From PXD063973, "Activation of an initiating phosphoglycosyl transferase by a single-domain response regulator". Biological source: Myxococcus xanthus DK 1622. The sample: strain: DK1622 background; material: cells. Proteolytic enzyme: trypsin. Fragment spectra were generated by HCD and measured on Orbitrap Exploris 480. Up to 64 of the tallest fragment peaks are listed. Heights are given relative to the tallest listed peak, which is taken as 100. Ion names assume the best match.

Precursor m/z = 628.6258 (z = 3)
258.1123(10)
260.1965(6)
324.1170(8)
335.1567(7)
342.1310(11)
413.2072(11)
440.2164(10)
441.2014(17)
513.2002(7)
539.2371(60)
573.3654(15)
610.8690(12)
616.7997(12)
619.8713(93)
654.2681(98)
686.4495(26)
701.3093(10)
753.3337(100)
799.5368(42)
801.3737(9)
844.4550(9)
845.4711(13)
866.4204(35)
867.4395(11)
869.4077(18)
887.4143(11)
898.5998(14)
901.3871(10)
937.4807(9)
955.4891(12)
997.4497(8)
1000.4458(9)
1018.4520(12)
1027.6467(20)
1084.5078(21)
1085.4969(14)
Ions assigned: [(539.2371, "y4"), (654.2681, "y5 +N(+0.98)"), (753.3337, "y6 +V"), (866.4204, "y7 +I"), (997.4497, "y8 +M"), (1084.5078, "y9 +S"), (701.3093, "b7"), (887.4143, "b9 +VS"), (1018.4520, "b10 +M"), (869.4077, "b9-H2O"), (1000.4458, "b10-H2O")]
Sequences that fit:
1) GISQEDAVSMIVN(+0.98)GFC(+57.02)R 90%
Mods: deamidation on N13 and carbamidomethylation on C16
Molecular formula: C78H126N22O28S2
Monoisotopic mass: 1882.8553 Da
Backbone bonds with an ion: 7 of 16
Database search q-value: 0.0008
Protein match: FeS assembly protein SufB (sufB, Q1DD60)
Position in protein: 435-451
Protein's organism: Myxococcus xanthus